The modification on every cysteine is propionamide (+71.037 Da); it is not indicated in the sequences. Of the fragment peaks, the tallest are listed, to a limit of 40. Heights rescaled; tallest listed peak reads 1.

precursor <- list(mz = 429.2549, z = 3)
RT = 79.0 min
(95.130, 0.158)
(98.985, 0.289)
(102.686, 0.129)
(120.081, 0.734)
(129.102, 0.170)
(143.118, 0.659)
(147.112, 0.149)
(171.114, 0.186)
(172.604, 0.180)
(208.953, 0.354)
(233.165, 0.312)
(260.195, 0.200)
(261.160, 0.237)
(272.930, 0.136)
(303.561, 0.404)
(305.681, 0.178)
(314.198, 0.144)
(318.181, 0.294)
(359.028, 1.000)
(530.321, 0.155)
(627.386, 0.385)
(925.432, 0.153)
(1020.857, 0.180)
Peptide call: GLFIIDPNGVIK 99%
Modifications: none
Precursor mass error: -1.0 ppm
Matched intensity: 56%
Bond coverage: 6 of 11
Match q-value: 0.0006
Species: Bos taurus
Neutral mass: 1284.743 Da
Stretches of unproven order: G1-L2, I4-D6, N8-V10
Assigned peaks: y1 (147.112); y2 (260.195); y5 (530.321); y6 (627.386); y6^2 (314.198); b2 (171.114); b3 (318.181); y1-18 (129.102); y6-17^2 (305.681); a2 (143.118); internal LF-28 (233.165); internal LF (261.160); imm(F) (120.081)

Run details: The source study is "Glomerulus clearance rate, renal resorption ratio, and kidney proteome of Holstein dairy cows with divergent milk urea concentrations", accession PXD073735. The sample comes from Bos taurus. Protease for the digest: trypsin. Acquisition was done on Q Exactive HF.